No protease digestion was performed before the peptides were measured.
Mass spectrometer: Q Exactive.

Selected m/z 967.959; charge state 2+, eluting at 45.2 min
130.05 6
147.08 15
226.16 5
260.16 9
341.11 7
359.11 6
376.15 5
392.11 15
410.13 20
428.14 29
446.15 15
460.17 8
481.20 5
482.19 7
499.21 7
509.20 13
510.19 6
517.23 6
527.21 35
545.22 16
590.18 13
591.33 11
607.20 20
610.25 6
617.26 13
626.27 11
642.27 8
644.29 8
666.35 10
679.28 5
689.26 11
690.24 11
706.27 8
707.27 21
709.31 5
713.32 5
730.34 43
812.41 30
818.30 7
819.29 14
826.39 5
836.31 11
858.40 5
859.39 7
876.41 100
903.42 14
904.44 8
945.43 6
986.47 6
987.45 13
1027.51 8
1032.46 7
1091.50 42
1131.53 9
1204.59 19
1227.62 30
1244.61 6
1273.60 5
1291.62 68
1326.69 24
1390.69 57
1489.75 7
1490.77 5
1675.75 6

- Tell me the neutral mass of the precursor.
  1933.903 Da, where the mass equals 2 times (m/z − 1.00728).

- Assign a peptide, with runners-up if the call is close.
  EDNSVVSLSQPKM(+15.99)DELQ (confident, 99%)

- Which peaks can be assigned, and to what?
    147.08 y(1)
  260.16 y(2)
  876.41 y(7)
  1091.50 y(9)
  1204.59 y(10)
  1291.62 y(11)
  1390.69 y(12)
  1489.75 y(13)
  446.15 b(4)
  545.22 b(5)
  644.29 b(6)
  1675.75 b(15)
  130.05 y(1)-NH3
  812.41 y(7)-CH4SO
  858.40 y(7)-H2O
  859.39 y(7)-NH3
  986.47 y(8)-H2O
  987.45 y(8)-NH3
  1027.51 y(9)-CH4SO
  1227.62 y(11)-CH4SO
  1273.60 y(11)-H2O
  1326.69 y(12)-CH4SO
  341.11 b(3)-H2O
  428.14 b(4)-H2O
  527.21 b(5)-H2O
  626.27 b(6)-H2O
  713.32 b(7)-H2O
  826.39 b(8)-H2O
  517.23 a(5)
  226.16 int(PK)
  392.11 int(M(+15.99)DE)
  617.26 int(PKM(+15.99)DE)
  730.34 int(PKM(+15.99)DEL)